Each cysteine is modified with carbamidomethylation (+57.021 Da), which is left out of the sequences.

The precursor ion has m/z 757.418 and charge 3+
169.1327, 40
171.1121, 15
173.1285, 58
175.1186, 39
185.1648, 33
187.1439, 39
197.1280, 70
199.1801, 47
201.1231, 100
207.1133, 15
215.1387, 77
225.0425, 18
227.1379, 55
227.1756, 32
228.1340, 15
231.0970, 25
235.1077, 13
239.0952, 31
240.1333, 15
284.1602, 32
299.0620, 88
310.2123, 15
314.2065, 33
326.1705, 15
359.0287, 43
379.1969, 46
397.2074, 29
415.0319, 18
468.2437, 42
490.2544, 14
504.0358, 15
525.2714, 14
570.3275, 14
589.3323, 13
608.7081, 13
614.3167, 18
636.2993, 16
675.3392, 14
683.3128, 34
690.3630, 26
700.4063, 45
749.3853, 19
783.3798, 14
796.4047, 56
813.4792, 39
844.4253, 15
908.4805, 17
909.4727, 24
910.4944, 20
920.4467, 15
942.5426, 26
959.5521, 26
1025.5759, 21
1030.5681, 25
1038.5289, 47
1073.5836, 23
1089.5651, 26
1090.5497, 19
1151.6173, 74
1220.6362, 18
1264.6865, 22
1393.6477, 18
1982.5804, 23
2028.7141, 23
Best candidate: ITSLFTLTELLEILHQENR
Conf.: probable
Runners-up: nothing close
Calculated monoisotopic mass: 2269.2318 Da
Taxon: Schistosoma mansoni
Observed mass: 2269.232 Da
Residues the ladder does not order: I1-T2, S3-E9, H15-N18
Fragment annotation: {"175.1186": "y1+", "187.1439": "a2+", "197.1280": "b2-H2O+", "215.1387": "b2+", "284.1602": "b3-H2O+", "683.3128": "y5+", "796.4047": "y6+", "909.4727": "y7+", "1038.5289": "y8+", "1151.6173": "y9+", "1264.6865": "y10+"}

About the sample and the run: The sample under study is from Schistosoma mansoni. Experimental condition: material: male head; time: adult, 45 days after mouse infection; sex: male. Proteins were subjected to digestion with trypsin.